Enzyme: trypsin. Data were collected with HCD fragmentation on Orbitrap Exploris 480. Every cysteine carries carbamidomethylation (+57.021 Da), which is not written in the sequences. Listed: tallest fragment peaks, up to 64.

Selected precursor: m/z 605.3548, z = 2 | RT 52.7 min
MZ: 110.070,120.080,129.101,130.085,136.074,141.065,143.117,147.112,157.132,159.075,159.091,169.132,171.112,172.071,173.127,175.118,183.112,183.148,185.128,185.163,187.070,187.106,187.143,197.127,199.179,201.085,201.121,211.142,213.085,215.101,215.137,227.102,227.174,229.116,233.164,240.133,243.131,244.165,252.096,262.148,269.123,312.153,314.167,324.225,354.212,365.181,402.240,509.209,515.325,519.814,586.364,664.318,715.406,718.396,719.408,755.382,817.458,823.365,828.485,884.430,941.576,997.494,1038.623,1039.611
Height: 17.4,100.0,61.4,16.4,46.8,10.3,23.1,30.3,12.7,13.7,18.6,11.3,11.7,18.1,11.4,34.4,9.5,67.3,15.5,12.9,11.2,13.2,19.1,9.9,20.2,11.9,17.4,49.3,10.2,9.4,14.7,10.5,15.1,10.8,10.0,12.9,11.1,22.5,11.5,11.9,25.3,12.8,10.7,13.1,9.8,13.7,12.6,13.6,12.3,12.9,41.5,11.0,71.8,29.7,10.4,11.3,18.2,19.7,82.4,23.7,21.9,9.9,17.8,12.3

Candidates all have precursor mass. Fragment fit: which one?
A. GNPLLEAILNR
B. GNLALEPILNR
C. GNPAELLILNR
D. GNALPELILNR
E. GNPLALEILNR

Option A.

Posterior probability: 90%
Ion assignments:
  828.485 y7
  715.406 y6
  586.364 y5
  175.118 y1
  269.123 b3
  941.576 y8
  172.071 b2
  1038.623 y9
  365.181 b4-NH3
  324.225 PLL internal
  519.814 y9++
  402.240 y3
  515.325 y4
  252.096 b3-NH3
  314.167 LEA internal